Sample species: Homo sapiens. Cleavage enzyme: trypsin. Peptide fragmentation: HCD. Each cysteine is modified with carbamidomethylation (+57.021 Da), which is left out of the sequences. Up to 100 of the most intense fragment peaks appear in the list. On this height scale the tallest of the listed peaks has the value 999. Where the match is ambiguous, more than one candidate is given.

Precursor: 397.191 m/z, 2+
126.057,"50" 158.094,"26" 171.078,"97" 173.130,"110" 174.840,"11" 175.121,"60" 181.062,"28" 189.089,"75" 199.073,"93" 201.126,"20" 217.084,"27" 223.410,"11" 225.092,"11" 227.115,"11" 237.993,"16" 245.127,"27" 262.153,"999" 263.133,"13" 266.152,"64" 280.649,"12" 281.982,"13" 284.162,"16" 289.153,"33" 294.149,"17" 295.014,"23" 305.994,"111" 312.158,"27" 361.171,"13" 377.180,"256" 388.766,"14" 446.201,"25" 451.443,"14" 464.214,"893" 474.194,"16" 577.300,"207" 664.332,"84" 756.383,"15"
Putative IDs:
- ESLSDSR [confident]
Calculated mass: 792.3614 Da; Share of listed intensity explained: 84%; Backbone bonds with an ion: 6 of 6
Explained peaks: [(175.121, "y(1)"), (262.153, "y(2)"), (377.180, "y(3)"), (464.214, "y(4)"), (577.300, "y(5)"), (289.153, "y(5)++"), (664.332, "y(6)"), (217.084, "b(2)"), (158.094, "y(1)-NH3"), (245.127, "y(2)-NH3"), (446.201, "y(4)-H2O"), (199.073, "b(2)-H2O"), (312.158, "b(3)-H2O"), (189.089, "a(2)"), (173.130, "int. SL-CO"), (201.126, "int. SL")]